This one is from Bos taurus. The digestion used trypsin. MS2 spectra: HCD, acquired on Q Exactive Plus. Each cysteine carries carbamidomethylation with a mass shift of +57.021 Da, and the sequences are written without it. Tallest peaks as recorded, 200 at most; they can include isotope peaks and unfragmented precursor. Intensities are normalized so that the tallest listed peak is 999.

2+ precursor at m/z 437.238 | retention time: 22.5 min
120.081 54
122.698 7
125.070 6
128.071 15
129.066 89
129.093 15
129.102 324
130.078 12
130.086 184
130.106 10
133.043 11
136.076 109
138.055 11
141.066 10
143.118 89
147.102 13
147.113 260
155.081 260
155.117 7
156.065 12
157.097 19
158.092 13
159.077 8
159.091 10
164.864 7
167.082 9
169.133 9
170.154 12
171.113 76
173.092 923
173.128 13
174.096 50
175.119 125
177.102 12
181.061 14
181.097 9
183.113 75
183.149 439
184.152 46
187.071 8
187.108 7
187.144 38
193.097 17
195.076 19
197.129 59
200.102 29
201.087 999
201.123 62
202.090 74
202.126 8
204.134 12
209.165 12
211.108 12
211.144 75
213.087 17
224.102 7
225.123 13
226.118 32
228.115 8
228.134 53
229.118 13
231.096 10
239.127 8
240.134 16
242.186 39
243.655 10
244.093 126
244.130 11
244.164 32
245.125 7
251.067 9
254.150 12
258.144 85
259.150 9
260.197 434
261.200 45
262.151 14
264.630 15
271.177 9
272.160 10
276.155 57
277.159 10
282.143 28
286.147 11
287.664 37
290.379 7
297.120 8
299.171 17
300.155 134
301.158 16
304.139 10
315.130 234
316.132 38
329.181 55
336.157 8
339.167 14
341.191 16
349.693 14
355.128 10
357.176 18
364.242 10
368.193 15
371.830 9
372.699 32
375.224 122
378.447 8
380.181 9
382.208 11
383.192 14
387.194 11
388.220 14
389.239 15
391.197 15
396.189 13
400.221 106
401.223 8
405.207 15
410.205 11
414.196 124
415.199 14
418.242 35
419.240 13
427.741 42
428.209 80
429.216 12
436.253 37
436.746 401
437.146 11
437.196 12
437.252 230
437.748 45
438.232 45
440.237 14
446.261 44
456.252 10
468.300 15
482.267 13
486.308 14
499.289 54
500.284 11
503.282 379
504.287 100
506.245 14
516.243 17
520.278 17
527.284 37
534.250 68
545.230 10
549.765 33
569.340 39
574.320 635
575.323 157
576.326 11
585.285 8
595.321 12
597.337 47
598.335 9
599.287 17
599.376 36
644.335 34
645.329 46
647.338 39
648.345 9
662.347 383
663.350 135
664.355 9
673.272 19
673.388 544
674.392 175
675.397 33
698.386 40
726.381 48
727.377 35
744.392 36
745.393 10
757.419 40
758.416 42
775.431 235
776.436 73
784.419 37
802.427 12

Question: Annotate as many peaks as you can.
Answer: 147.113 = y1+, 260.197 = y2+, 375.224 = y3+, 446.261 = y4+, 503.282 = y5+, 574.320 = y6+, 287.664 = y6++, 673.388 = y7+, 802.427 = y8+, 201.087 = b2+, 300.155 = b3+, 129.102 = y1-H2O+, 130.086 = y1-NH3+, 242.186 = y2-H2O+, 784.419 = y8-H2O+, 282.143 = b3-H2O+, 410.205 = b5-H2O+, 173.092 = a2+, 272.160 = a3+, 129.066 = AG internal, 143.118 = VA-CO internal, 159.077 = AD-CO internal, 171.113 = VA internal, 187.071 = AD internal, 200.102 = AGA internal, 201.123 = EV-CO internal, 211.108 = EV-H2O internal, 228.134 = VAG internal, 229.118 = EV internal, 244.093 = GAD internal, 299.171 = VAGA internal, 315.130 = AGAD internal, 357.176 = EVAG internal, 130.106 = y1-H2O+ isotope, 174.096 = a2+ isotope, 202.090 = b2+ isotope, 202.126 = EV-CO internal isotope, 261.200 = y2+ isotope, 301.158 = b3+ isotope, 316.132 = AGAD internal isotope, 504.287 = y5+ isotope, 575.323 = y6+ isotope, 576.326 = y6+ 2nd isotope, 674.392 = y7+ isotope, 675.397 = y7+ 2nd isotope

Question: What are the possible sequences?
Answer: AEVAGADIK (confidence 99%)

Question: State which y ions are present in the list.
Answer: y1, y2, y3, y4, y5, y6, y7 and y8.